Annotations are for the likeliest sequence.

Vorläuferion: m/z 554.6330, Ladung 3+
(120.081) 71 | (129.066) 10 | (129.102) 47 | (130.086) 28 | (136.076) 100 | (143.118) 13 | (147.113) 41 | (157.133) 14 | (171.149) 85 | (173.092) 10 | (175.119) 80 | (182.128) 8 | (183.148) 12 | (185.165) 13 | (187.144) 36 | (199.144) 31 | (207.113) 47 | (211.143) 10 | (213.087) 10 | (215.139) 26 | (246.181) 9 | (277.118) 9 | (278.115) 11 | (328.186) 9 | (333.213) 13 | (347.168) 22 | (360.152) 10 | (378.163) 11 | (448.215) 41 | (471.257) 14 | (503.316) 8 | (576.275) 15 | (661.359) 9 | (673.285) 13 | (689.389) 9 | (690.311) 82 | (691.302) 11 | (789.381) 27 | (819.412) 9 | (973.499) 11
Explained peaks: y1 175.119, y3 347.168, y4 448.215, y5 576.275, y6 690.311, y7 789.381, y9 973.499, b2 199.144, b6 689.389, y6-NH3 673.285, a2 171.149, internal TL-CO 187.144, internal TL 215.139, internal FE 277.118, internal FET-H2O 360.152, internal FET 378.163, imm. F 120.081
Proposed peptide: VVFETLALVNQTGDR
Probability: 99%
PTMs: none
Chemical formula: C73H120N20O24
Mass error: -0.8 ppm
Explained intensity: 56%
Bonds covered: 8 of 14
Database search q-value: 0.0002
Residues the ladder does not order: F3-L6, A7-L8, G13-D14

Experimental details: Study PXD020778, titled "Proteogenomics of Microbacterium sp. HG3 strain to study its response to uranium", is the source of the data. The sample comes from Microbacterium sp. The sample: strain: HG3. Cleavage enzyme: trypsin. The instrument was Q Exactive HF.